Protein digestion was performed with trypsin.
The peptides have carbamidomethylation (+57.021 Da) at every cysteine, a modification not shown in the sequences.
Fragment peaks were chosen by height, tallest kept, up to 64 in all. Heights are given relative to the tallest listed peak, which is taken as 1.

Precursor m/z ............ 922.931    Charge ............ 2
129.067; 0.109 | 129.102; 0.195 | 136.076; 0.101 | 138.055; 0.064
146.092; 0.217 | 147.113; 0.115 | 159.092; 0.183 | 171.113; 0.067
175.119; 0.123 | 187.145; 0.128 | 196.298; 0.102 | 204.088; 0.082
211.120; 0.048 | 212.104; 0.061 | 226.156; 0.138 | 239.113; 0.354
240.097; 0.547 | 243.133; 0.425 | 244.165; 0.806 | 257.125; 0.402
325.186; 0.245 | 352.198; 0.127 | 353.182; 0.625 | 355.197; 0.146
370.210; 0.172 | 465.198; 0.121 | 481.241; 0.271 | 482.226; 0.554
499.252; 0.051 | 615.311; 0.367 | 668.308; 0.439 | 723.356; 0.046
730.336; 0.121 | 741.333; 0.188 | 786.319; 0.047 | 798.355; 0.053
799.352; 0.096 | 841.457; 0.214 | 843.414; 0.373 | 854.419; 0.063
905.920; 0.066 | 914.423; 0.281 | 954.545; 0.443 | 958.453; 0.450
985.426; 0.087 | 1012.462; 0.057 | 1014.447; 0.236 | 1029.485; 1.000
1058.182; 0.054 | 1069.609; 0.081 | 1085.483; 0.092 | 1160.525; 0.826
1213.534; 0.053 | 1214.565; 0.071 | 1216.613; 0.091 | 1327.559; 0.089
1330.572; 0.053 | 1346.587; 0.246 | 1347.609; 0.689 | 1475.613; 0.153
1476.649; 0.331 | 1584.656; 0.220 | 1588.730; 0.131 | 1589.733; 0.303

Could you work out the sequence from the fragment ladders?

The precursor ion (m/z 922.931, charge 2+) has a neutral mass of 1843.847 Da.

y ions read from the C-terminal end; the starting point is water plus a proton (19.018):
y1 147.113: +128.095 = K
y2 244.165: +97.052 = P
y ion 615.311: +371.146 = residues left unassigned
y ion 730.336: +115.025 = D
y ion 843.414: +113.078 = L/I
y ion 958.453: +115.039 = D
y ion 1029.485: +71.032 = A
y ion 1160.525: +131.040 = M
y ion 1588.730: +428.205 = residues left unassigned
From the last y ion up to MH+: 256.12 = tentatively Q + Q

b-ion series, N-terminus onward, starting at 1.007 (a proton):
b2 257.125: +256.118 = tentatively Q + Q
b3 370.210: +113.085 = L/I
b4 499.252: +129.042 = E

b 499.252 plus y 1160.525 differs from the neutral mass plus two protons by 186.09 = W

Together the steps give <256.118>LEWMADLD<371.146>PK, with each open stretch written as its mass. Any L could be I.

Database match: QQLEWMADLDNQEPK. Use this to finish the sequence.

256.118 = QQ (calculated 256.117)
371.146 = NQE (calculated 371.144)
Peptide mass: 1843.841 Da (calculated).

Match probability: 0.99
Peaks accounted for: 147.113 [y1+] | 244.165 [y2+] | 615.311 [y5+] | 730.336 [y6+] | 843.414 [y7+] | 958.453 [y8+] | 1029.485 [y9+] | 1160.525 [y10+] | 1588.730 [y13+] | 257.125 [b2+] | 370.210 [b3+] | 499.252 [b4+] | 129.102 [y1-H2O+] | 226.156 [y2-H2O+] | 355.197 [y3-H2O+] | 1012.462 [y9-NH3+] | 239.113 [b2-H2O+] | 240.097 [b2-NH3+] | 352.198 [b3-H2O+] | 353.182 [b3-NH3+] | 481.241 [b4-H2O+] | 482.226 [b4-NH3+] | 668.308 [b5-NH3+] | 798.355 [b6-H2O+] | 799.352 [b6-NH3+] | 1327.559 [b11-NH3+] | 1584.656 [b13-NH3+] | 914.423 [precursor-NH3++] | 243.133 [int LE] | 159.092 [immonium W]